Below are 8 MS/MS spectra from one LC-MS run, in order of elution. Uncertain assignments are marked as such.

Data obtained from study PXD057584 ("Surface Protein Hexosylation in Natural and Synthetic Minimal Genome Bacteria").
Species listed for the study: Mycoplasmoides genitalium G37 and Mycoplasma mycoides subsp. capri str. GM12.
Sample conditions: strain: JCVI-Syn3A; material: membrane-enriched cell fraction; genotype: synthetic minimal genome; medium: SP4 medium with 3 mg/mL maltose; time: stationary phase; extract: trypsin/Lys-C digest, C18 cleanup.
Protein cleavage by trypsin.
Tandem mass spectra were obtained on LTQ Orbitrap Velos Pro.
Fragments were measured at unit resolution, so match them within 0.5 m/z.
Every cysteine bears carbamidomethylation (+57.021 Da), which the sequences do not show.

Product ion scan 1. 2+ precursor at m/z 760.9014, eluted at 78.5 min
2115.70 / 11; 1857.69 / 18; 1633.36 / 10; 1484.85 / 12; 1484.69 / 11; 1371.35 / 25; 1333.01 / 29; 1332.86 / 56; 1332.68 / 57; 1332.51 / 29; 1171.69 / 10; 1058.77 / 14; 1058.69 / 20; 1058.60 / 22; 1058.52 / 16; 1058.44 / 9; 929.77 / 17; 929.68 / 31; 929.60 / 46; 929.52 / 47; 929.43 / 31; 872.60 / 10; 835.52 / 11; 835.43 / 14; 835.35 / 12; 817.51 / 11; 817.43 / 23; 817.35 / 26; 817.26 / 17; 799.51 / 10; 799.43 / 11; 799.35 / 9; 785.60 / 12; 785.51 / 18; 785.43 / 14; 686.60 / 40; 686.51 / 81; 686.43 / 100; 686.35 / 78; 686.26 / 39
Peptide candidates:
* STPYAAQLISEAAAK (50%)
* STPYAALQISEAAAK (10%)
* something else (40%)
Peak annotations (first sequence):
2115.70 / 11 ?; 1857.69 / 18 ?; 1633.36 / 10 ?; 1484.85 / 12 ?; 1484.69 / 11 ?; 1371.35 / 25 ?; 1333.01 / 29 ?; 1332.86 / 56 ?; 1332.68 / 57 y(13); 1332.51 / 29 ?; 1171.69 / 10 ?; 1058.77 / 14 ?; 1058.69 / 20 ?; 1058.60 / 22 ?; 1058.52 / 16 ?; 1058.44 / 9 ?; 929.77 / 17 ?; 929.68 / 31 ?; 929.60 / 46 ?; 929.52 / 47 ?; 929.43 / 31 ?; 872.60 / 10 ?; 835.52 / 11 ?; 835.43 / 14 ?; 835.35 / 12 ?; 817.51 / 11 ?; 817.43 / 23 ?; 817.35 / 26 ?; 817.26 / 17 ?; 799.51 / 10 ?; 799.43 / 11 ?; 799.35 / 9 ?; 785.60 / 12 ?; 785.51 / 18 y(8)-NH3; 785.43 / 14 ?; 686.60 / 40 ?; 686.51 / 81 ?; 686.43 / 100 ?; 686.35 / 78 ?; 686.26 / 39 ?

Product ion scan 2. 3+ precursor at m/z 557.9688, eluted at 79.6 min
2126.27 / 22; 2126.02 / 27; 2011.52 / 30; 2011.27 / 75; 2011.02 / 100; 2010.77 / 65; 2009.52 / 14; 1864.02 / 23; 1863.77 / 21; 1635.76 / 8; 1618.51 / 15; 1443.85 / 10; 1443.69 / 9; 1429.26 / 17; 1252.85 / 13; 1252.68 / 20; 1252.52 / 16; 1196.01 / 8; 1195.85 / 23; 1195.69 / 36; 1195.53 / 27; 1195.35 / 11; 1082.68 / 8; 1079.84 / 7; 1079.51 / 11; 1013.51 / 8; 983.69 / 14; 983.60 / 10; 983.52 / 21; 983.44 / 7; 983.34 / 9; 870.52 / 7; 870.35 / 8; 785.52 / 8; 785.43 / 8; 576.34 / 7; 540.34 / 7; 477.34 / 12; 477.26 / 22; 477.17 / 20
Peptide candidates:
* TPSEINEVLLVGGSTR (90%)
Peak annotations:
2126.27 / 22 ?; 2126.02 / 27 ?; 2011.52 / 30 ?; 2011.27 / 75 ?; 2011.02 / 100 ?; 2010.77 / 65 ?; 2009.52 / 14 ?; 1864.02 / 23 ?; 1863.77 / 21 ?; 1635.76 / 8 ?; 1618.51 / 15 ?; 1443.85 / 10 ?; 1443.69 / 9 ?; 1429.26 / 17 ?; 1252.85 / 13 ?; 1252.68 / 20 b(12); 1252.52 / 16 ?; 1196.01 / 8 ?; 1195.85 / 23 ?; 1195.69 / 36 b(11); 1195.53 / 27 ?; 1195.35 / 11 ?; 1082.68 / 8 ?; 1079.84 / 7 ?; 1079.51 / 11 b(10)-NH3; 1013.51 / 8 y(10)-NH3; 983.69 / 14 ?; 983.60 / 10 ?; 983.52 / 21 b(9); 983.44 / 7 ?; 983.34 / 9 ?; 870.52 / 7 ?; 870.35 / 8 b(8); 785.52 / 8 y(8)-NH3; 785.43 / 8 ?; 576.34 / 7 y(6); 540.34 / 7 ?; 477.34 / 12 ?; 477.26 / 22 y(5); 477.17 / 20 ?

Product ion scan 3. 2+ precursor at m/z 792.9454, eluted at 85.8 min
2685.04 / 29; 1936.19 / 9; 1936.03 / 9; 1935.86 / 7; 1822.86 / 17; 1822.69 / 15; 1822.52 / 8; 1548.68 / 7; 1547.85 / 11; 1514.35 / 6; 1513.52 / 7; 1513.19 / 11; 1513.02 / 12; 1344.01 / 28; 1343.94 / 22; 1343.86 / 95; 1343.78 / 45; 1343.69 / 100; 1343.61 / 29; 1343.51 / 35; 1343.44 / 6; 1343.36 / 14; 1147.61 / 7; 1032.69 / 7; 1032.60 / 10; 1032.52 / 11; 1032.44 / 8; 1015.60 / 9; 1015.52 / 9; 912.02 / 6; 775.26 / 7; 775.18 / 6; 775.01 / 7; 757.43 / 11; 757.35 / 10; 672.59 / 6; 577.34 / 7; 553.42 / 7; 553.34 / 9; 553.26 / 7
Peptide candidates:
* LKPVDQIVDTLTDK (90%)
Peak annotations:
2685.04 / 29 ?; 1936.19 / 9 ?; 1936.03 / 9 ?; 1935.86 / 7 ?; 1822.86 / 17 ?; 1822.69 / 15 ?; 1822.52 / 8 ?; 1548.68 / 7 ?; 1547.85 / 11 ?; 1514.35 / 6 ?; 1513.52 / 7 ?; 1513.19 / 11 ?; 1513.02 / 12 ?; 1344.01 / 28 ?; 1343.94 / 22 ?; 1343.86 / 95 ?; 1343.78 / 45 ?; 1343.69 / 100 y(12); 1343.61 / 29 ?; 1343.51 / 35 ?; 1343.44 / 6 ?; 1343.36 / 14 ?; 1147.61 / 7 y(10); 1032.69 / 7 ?; 1032.60 / 10 ?; 1032.52 / 11 y(9); 1032.44 / 8 ?; 1015.60 / 9 ?; 1015.52 / 9 y(9)-NH3; 912.02 / 6 ?; 775.26 / 7 ?; 775.18 / 6 ?; 775.01 / 7 ?; 757.43 / 11 ?; 757.35 / 10 ?; 672.59 / 6 y(12)++; 577.34 / 7 y(5); 553.42 / 7 ?; 553.34 / 9 b(5); 553.26 / 7 ?

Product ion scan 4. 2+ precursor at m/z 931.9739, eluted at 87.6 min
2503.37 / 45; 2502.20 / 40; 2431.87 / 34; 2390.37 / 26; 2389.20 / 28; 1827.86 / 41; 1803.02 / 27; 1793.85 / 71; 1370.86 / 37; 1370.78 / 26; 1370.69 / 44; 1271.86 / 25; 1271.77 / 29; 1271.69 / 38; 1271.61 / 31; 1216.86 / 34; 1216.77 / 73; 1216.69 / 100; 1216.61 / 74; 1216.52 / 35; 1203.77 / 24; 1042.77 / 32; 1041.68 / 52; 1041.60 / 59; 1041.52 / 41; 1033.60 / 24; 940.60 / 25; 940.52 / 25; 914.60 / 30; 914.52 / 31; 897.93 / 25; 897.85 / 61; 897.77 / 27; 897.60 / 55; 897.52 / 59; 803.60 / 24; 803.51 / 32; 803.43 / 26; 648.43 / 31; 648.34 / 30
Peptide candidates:
* DYTIVMVTHSLQQATR (90%)
Peak annotations:
2503.37 / 45 ?; 2502.20 / 40 ?; 2431.87 / 34 ?; 2390.37 / 26 ?; 2389.20 / 28 ?; 1827.86 / 41 ?; 1803.02 / 27 ?; 1793.85 / 71 ?; 1370.86 / 37 ?; 1370.78 / 26 ?; 1370.69 / 44 y(12); 1271.86 / 25 ?; 1271.77 / 29 ?; 1271.69 / 38 y(11); 1271.61 / 31 ?; 1216.86 / 34 ?; 1216.77 / 73 ?; 1216.69 / 100 ?; 1216.61 / 74 ?; 1216.52 / 35 ?; 1203.77 / 24 ?; 1042.77 / 32 ?; 1041.68 / 52 ?; 1041.60 / 59 y(9); 1041.52 / 41 ?; 1033.60 / 24 ?; 940.60 / 25 y(8); 940.52 / 25 ?; 914.60 / 30 ?; 914.52 / 31 ?; 897.93 / 25 ?; 897.85 / 61 ?; 897.77 / 27 ?; 897.60 / 55 ?; 897.52 / 59 ?; 803.60 / 24 ?; 803.51 / 32 y(7); 803.43 / 26 ?; 648.43 / 31 ?; 648.34 / 30 ?

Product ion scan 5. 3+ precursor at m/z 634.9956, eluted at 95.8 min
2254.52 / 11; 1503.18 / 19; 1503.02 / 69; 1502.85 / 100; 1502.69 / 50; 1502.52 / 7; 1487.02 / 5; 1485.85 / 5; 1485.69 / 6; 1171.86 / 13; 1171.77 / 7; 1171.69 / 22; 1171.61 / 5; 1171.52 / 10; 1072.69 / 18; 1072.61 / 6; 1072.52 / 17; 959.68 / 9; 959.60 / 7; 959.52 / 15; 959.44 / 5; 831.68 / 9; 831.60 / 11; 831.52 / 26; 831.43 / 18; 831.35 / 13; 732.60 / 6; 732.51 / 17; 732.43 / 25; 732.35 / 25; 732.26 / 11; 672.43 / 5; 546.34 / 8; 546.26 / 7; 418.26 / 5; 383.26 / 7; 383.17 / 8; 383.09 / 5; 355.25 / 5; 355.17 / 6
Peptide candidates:
* ETGLPIYNAIVWQDQR (90%)
Peak annotations:
2254.52 / 11 ?; 1503.18 / 19 ?; 1503.02 / 69 ?; 1502.85 / 100 y(12); 1502.69 / 50 ?; 1502.52 / 7 ?; 1487.02 / 5 b(13) M+1; 1485.85 / 5 b(13); 1485.69 / 6 ?; 1171.86 / 13 ?; 1171.77 / 7 ?; 1171.69 / 22 b(11); 1171.61 / 5 ?; 1171.52 / 10 ?; 1072.69 / 18 b(10); 1072.61 / 6 ?; 1072.52 / 17 ?; 959.68 / 9 ?; 959.60 / 7 ?; 959.52 / 15 b(9); 959.44 / 5 ?; 831.68 / 9 ?; 831.60 / 11 ?; 831.52 / 26 y(6); 831.43 / 18 ?; 831.35 / 13 ?; 732.60 / 6 ?; 732.51 / 17 ?; 732.43 / 25 y(5); 732.35 / 25 ?; 732.26 / 11 ?; 672.43 / 5 ?; 546.34 / 8 y(4); 546.26 / 7 ?; 418.26 / 5 y(3); 383.26 / 7 ?; 383.17 / 8 b(4)-H2O; 383.09 / 5 ?; 355.25 / 5 ?; 355.17 / 6 ?

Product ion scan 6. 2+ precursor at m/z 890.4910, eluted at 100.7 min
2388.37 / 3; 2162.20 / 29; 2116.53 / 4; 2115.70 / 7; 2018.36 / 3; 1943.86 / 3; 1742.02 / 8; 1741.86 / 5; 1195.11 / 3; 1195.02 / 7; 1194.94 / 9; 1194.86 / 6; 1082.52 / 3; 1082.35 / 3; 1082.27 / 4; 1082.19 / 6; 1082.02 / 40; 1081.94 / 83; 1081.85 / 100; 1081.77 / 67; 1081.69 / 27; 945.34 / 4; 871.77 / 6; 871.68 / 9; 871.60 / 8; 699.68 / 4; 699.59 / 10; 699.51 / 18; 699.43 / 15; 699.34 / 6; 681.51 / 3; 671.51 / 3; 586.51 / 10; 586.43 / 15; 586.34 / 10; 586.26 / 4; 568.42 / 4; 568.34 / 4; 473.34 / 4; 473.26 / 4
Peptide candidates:
* IDDELIPLPVNVDSIK (90%)
Peak annotations:
2388.37 / 3 ?; 2162.20 / 29 ?; 2116.53 / 4 ?; 2115.70 / 7 ?; 2018.36 / 3 ?; 1943.86 / 3 ?; 1742.02 / 8 ?; 1741.86 / 5 ?; 1195.11 / 3 ?; 1195.02 / 7 ?; 1194.94 / 9 y(11); 1194.86 / 6 ?; 1082.52 / 3 ?; 1082.35 / 3 ?; 1082.27 / 4 ?; 1082.19 / 6 ?; 1082.02 / 40 ?; 1081.94 / 83 ?; 1081.85 / 100 y(10); 1081.77 / 67 ?; 1081.69 / 27 ?; 945.34 / 4 ?; 871.77 / 6 ?; 871.68 / 9 y(8); 871.60 / 8 ?; 699.68 / 4 ?; 699.59 / 10 ?; 699.51 / 18 b(6); 699.43 / 15 ?; 699.34 / 6 ?; 681.51 / 3 b(6)-H2O; 671.51 / 3 a(6); 586.51 / 10 ?; 586.43 / 15 b(5); 586.34 / 10 ?; 586.26 / 4 ?; 568.42 / 4 b(5)-H2O; 568.34 / 4 ?; 473.34 / 4 b(4); 473.26 / 4 ?

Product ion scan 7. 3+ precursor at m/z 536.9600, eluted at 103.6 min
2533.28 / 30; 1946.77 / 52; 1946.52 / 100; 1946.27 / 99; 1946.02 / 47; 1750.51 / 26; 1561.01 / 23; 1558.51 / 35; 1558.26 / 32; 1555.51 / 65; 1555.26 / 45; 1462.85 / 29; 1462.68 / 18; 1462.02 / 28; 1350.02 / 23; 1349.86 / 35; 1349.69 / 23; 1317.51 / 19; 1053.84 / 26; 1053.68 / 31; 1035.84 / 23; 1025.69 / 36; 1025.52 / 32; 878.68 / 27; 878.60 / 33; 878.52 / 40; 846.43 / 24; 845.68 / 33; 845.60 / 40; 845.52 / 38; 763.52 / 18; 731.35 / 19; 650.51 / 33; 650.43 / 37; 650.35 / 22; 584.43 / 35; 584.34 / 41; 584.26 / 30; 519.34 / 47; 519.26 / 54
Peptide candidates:
* INDQLFDINYLIK (90%)
Peak annotations:
2533.28 / 30 ?; 1946.77 / 52 ?; 1946.52 / 100 ?; 1946.27 / 99 ?; 1946.02 / 47 ?; 1750.51 / 26 ?; 1561.01 / 23 ?; 1558.51 / 35 ?; 1558.26 / 32 ?; 1555.51 / 65 ?; 1555.26 / 45 ?; 1462.85 / 29 b(12); 1462.68 / 18 ?; 1462.02 / 28 ?; 1350.02 / 23 ?; 1349.86 / 35 b(11); 1349.69 / 23 ?; 1317.51 / 19 ?; 1053.84 / 26 ?; 1053.68 / 31 ?; 1035.84 / 23 ?; 1025.69 / 36 y(8); 1025.52 / 32 ?; 878.68 / 27 ?; 878.60 / 33 ?; 878.52 / 40 y(7); 846.43 / 24 ?; 845.68 / 33 ?; 845.60 / 40 ?; 845.52 / 38 ?; 763.52 / 18 y(6); 731.35 / 19 b(6); 650.51 / 33 ?; 650.43 / 37 y(5); 650.35 / 22 ?; 584.43 / 35 ?; 584.34 / 41 b(5); 584.26 / 30 ?; 519.34 / 47 y(4)-NH3; 519.26 / 54 ?

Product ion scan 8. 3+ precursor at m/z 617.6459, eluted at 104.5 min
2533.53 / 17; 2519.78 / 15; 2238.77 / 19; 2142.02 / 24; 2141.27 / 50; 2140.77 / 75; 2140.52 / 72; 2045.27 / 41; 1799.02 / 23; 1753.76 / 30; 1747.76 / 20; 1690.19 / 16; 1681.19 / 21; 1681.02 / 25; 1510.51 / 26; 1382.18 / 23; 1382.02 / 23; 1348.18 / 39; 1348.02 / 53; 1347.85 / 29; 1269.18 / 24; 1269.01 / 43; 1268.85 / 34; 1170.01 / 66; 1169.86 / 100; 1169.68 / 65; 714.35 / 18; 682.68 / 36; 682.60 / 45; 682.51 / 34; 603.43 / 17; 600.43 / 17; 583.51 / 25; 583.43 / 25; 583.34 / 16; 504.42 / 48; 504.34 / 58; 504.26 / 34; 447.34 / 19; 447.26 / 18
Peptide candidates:
* GLDFADLIEEGNIGLM[+15.9949]K (60%)
* something else (40%)
Peak annotations:
2533.53 / 17 ?; 2519.78 / 15 ?; 2238.77 / 19 ?; 2142.02 / 24 ?; 2141.27 / 50 ?; 2140.77 / 75 ?; 2140.52 / 72 ?; 2045.27 / 41 ?; 1799.02 / 23 ?; 1753.76 / 30 ?; 1747.76 / 20 ?; 1690.19 / 16 ?; 1681.19 / 21 ?; 1681.02 / 25 y(15); 1510.51 / 26 ?; 1382.18 / 23 ?; 1382.02 / 23 ?; 1348.18 / 39 ?; 1348.02 / 53 y(12); 1347.85 / 29 ?; 1269.18 / 24 ?; 1269.01 / 43 ?; 1268.85 / 34 ?; 1170.01 / 66 ?; 1169.86 / 100 ?; 1169.68 / 65 ?; 714.35 / 18 ?; 682.68 / 36 ?; 682.60 / 45 ?; 682.51 / 34 ?; 603.43 / 17 ?; 600.43 / 17 ?; 583.51 / 25 ?; 583.43 / 25 ?; 583.34 / 16 ?; 504.42 / 48 b(5); 504.34 / 58 ?; 504.26 / 34 ?; 447.34 / 19 y(4)-NH3; 447.26 / 18 ?